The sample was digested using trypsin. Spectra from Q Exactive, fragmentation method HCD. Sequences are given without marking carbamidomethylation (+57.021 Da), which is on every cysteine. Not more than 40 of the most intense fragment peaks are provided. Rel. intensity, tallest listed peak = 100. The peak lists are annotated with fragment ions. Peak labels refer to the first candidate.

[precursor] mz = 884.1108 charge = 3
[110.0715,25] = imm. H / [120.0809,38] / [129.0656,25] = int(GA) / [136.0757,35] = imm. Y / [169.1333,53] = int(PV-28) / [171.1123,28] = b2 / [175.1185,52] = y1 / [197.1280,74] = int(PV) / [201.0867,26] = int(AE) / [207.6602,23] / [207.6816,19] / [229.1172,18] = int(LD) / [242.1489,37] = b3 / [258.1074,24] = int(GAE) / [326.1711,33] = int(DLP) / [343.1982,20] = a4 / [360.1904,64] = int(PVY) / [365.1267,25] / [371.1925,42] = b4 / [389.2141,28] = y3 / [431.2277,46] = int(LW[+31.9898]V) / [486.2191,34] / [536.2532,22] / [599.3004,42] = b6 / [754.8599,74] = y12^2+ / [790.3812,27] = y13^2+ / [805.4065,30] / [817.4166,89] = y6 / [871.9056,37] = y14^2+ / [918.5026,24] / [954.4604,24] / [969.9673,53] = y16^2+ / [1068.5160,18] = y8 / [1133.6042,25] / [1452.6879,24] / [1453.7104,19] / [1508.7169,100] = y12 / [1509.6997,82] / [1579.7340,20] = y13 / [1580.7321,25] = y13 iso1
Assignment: LGAELDLPVYAPEDVNHPLW[+31.9898]VDR (confidence 85%); alternatively something else (confidence 15%)
Chemical formula: C120H180N30O38
Calculated mass: 2649.3075 Da
Mass error: +1.2 ppm
Explained intensity: 74%
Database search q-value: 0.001